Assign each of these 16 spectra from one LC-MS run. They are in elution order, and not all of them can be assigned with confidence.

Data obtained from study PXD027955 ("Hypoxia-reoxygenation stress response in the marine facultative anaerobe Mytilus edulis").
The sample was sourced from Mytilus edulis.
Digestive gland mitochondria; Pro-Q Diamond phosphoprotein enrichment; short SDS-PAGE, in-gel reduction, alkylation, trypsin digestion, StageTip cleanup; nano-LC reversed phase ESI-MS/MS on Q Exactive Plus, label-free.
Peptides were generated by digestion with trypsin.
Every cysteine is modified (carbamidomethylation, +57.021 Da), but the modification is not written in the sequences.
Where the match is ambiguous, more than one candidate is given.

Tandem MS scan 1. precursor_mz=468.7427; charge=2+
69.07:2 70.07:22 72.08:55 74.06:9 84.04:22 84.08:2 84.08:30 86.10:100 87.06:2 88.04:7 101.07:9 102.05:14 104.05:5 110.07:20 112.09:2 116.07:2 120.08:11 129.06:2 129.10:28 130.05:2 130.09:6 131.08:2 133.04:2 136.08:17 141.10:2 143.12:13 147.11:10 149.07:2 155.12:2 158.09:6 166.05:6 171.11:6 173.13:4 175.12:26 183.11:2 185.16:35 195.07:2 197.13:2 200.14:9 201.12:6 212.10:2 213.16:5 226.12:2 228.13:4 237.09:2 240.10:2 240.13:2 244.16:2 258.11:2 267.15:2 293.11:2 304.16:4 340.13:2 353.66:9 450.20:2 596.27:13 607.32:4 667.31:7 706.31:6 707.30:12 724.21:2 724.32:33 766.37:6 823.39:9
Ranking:
1. IVQEYER - likely
Observed mass: 935.471 Da
Annotated peaks: {"72.08": "imm V", "84.04": "imm E-H2O", "86.10": "imm L/I", "101.07": "imm Q", "102.05": "imm E", "112.09": "imm R-NH3", "136.08": "imm Y", "158.09": "y1-NH3", "175.12": "y1", "185.16": "a2", "200.14": "internal-VQ-CO", "213.16": "b2", "228.13": "internal-VQ", "240.10": "internal-QE-H2O", "258.11": "internal-QE", "293.11": "internal-EY", "304.16": "y2", "353.66": "y5-H2O 2+", "450.20": "y3-NH3", "596.27": "y4", "706.31": "y5-H2O", "707.30": "y5-NH3", "724.32": "y5", "823.39": "y6"}

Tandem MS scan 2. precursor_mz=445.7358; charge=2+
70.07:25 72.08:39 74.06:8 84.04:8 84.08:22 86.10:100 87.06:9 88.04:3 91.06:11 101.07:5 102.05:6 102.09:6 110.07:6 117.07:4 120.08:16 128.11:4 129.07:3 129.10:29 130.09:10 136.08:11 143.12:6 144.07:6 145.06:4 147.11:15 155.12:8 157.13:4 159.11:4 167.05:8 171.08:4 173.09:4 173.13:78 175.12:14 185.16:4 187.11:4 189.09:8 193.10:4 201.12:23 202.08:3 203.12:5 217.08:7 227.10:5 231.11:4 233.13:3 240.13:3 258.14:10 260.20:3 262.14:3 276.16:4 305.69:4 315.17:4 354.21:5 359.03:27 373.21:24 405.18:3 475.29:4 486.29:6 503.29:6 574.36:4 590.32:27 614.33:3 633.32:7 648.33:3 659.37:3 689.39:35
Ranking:
1. SNVDNTIK - likely
Observed mass: 889.457 Da
Annotated peaks: {"72.08": "imm V", "74.06": "imm T", "84.08": "imm K-NH3", "86.10": "imm L/I", "87.06": "imm N", "88.04": "imm D", "129.10": "y1-H2O", "130.09": "y1-NH3", "147.11": "y1", "202.08": "b2", "260.20": "y2", "475.29": "y4"}

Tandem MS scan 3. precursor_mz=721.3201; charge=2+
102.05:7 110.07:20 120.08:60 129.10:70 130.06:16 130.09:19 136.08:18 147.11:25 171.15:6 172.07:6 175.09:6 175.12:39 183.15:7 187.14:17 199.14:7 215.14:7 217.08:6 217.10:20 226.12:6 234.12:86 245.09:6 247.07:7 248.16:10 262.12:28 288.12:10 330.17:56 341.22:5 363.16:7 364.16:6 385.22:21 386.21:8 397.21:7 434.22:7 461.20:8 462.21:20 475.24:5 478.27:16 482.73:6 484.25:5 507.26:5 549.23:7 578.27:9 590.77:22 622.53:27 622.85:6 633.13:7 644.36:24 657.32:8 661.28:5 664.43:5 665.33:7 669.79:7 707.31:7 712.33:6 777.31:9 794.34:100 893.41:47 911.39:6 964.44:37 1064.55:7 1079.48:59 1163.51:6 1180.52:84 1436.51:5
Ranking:
1. NFTDAVSECKDR - near certain
Chemical formula: C58H92N18O23S | Source protein: FARP2 (MEDL_32706, A0A8S3SE99) | Species: Mytilus edulis | Observed mass: 1440.626 Da | Order not shown by the fragments: N1-F2, C9-D11
Annotated peaks: {"102.05": "imm E", "120.08": "imm F", "175.12": "y1", "217.08": "internal-TD", "234.12": "a2", "245.09": "b2-NH3", "262.12": "b2", "288.12": "internal-TDA", "363.16": "b3", "482.73": "y8 2+", "549.23": "b5", "578.27": "y4", "590.77": "y10 2+", "707.31": "y5", "777.31": "y6-NH3", "794.34": "y6", "893.41": "y7", "964.44": "y8", "1079.48": "y9", "1163.51": "y10-NH3", "1180.52": "y10"}

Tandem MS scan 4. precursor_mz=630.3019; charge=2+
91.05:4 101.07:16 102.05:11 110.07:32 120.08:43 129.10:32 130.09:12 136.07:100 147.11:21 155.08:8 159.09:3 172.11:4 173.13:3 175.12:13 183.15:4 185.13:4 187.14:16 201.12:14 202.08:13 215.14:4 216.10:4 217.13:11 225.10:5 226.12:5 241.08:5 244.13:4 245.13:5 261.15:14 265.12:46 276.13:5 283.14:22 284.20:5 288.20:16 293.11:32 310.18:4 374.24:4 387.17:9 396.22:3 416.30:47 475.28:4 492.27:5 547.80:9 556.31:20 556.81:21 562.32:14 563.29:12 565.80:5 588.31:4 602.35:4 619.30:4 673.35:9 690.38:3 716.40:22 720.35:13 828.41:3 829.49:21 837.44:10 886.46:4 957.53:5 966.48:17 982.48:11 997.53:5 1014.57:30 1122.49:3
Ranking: no reliable match
Observed mass: 1258.589 Da

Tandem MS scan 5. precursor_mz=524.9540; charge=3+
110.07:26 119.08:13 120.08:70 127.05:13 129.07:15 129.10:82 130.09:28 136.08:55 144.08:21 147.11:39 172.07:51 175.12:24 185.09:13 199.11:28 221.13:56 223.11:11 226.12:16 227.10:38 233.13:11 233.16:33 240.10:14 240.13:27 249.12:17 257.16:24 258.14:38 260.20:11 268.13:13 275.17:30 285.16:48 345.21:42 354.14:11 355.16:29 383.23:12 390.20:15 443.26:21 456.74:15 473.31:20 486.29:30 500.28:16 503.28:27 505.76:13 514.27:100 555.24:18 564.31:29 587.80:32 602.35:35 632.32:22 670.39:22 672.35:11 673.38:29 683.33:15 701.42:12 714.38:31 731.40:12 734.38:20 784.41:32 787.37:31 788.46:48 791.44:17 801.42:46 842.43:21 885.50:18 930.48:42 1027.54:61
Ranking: not identified
Observed mass: 1571.840 Da

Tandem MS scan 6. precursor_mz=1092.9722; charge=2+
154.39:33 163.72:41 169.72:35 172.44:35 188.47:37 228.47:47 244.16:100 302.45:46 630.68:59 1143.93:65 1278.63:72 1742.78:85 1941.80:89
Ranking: unknown
Observed mass: 2183.930 Da

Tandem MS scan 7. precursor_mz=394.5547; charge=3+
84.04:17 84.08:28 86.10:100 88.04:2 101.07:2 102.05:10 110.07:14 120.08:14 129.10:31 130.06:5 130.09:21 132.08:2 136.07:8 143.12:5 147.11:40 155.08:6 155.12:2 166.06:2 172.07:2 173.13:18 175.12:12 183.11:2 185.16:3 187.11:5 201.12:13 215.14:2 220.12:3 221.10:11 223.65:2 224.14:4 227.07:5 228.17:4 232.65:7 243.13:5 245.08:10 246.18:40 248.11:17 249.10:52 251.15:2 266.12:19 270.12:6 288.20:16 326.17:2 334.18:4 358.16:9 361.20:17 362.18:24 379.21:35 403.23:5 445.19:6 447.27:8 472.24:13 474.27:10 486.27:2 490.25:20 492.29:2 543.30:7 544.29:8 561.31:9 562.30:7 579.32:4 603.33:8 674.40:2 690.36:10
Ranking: no reliable match
Observed mass: 1180.642 Da

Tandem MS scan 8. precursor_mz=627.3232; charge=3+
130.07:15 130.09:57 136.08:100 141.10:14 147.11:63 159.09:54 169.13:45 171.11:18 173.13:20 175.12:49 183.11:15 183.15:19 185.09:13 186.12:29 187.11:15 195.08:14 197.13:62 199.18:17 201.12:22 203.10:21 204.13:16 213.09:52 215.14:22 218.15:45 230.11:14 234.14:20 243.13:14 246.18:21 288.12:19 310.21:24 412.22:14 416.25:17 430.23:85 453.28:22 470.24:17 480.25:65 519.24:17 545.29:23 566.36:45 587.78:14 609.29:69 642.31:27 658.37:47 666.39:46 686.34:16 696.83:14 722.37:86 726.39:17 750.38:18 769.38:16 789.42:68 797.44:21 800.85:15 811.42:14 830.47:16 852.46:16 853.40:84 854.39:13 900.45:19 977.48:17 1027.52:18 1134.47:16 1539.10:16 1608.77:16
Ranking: no confident match
Observed mass: 1878.948 Da

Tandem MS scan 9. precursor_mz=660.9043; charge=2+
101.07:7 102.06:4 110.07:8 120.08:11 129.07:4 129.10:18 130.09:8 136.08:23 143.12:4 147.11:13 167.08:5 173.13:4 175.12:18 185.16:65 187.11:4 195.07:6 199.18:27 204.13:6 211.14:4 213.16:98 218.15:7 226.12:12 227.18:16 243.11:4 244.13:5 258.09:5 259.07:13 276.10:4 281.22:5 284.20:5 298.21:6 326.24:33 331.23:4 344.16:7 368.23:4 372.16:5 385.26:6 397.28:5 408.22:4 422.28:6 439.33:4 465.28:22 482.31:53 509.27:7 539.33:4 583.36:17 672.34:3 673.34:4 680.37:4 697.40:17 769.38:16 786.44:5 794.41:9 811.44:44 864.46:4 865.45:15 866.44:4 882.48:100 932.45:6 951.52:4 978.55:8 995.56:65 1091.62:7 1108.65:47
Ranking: no confident match
Observed mass: 1319.794 Da

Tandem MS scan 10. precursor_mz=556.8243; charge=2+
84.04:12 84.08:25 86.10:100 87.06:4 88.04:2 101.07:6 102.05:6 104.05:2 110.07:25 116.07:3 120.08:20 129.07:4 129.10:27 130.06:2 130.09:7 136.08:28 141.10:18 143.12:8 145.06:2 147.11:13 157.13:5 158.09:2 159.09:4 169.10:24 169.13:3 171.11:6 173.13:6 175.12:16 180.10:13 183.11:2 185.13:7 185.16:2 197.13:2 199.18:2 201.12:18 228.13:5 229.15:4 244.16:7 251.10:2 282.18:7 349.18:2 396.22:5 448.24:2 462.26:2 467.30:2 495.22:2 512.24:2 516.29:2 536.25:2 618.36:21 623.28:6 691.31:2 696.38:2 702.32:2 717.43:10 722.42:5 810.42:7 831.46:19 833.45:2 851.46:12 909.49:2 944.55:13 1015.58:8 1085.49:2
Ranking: no confident match
Observed mass: 1111.634 Da

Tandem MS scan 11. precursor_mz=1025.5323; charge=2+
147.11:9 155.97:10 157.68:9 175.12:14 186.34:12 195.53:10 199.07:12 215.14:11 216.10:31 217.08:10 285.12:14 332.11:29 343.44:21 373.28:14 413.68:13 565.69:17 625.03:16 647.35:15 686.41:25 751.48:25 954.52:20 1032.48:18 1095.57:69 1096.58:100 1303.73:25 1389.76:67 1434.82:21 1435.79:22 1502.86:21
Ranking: unidentified
Observed mass: 2049.050 Da

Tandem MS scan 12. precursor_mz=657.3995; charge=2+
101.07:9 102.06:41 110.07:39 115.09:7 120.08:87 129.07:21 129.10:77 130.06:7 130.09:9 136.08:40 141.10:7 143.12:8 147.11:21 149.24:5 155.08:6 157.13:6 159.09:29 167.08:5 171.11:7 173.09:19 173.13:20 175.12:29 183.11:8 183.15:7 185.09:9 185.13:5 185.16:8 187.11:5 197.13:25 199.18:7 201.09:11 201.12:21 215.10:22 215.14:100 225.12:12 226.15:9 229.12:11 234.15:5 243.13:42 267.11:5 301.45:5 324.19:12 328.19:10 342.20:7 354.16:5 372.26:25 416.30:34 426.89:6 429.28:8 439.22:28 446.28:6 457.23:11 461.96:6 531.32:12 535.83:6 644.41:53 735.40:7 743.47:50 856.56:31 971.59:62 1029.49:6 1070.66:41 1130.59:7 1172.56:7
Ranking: none found
Observed mass: 1312.784 Da

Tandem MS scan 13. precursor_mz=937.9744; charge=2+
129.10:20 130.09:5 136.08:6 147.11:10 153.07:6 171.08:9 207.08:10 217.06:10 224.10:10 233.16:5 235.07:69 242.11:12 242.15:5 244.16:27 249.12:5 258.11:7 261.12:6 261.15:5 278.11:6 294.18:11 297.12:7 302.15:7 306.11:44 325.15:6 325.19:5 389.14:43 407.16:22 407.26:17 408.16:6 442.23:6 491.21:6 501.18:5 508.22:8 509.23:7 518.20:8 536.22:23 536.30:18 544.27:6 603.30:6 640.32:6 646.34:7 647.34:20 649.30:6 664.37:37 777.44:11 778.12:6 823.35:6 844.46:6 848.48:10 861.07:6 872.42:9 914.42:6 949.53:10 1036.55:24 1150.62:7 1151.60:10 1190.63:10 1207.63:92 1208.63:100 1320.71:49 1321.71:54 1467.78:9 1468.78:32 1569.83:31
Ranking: unassigned
Observed mass: 1873.934 Da
Part of the spectrum fits: M[+15.9949]SATFIGNSTAIQELFK [z=2] - y1 147.11, b2 235.07, y2 294.18, b3 306.11, b4 407.16, y3 407.26, y5 664.37, y7 848.48, y8 949.53, y11 1207.63, y12 1320.71, y13 1467.78

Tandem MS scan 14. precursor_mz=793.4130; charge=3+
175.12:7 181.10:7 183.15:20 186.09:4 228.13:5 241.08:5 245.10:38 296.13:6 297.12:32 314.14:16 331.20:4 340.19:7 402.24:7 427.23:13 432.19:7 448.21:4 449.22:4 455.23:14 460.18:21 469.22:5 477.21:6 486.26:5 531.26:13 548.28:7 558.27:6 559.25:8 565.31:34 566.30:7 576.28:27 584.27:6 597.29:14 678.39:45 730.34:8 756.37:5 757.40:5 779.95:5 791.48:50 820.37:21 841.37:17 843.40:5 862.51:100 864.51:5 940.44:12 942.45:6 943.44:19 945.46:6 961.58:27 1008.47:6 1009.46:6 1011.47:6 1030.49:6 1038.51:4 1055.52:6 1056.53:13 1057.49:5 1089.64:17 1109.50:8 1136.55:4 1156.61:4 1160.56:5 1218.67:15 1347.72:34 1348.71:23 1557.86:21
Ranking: no peptide assigned
Observed mass: 2377.217 Da
Part of the spectrum fits: QGQYVPM[+15.9949]PIEEQVAIIYAGVR [z=3] - y1 175.12, b2 186.09, b3 314.14, y4 402.24, b4 477.21, y5 565.31, b5 576.28, y6 678.39, y7 791.48, b7 820.37, y8 862.51, y9 961.58, y10 1089.64, y12 1347.72, y14 1557.86

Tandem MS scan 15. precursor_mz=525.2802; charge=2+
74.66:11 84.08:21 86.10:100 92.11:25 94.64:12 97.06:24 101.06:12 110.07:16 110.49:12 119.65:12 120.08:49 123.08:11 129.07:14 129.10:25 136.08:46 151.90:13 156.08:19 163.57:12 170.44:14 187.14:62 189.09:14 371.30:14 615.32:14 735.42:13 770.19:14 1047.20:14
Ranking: no reliable match
Observed mass: 1048.546 Da

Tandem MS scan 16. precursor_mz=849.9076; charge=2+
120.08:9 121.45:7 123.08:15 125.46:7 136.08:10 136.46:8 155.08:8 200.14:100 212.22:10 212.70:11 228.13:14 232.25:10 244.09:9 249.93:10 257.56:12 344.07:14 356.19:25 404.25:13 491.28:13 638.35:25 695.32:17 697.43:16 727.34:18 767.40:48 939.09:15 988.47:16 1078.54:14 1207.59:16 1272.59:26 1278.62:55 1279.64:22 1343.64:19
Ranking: not identified
Observed mass: 1697.801 Da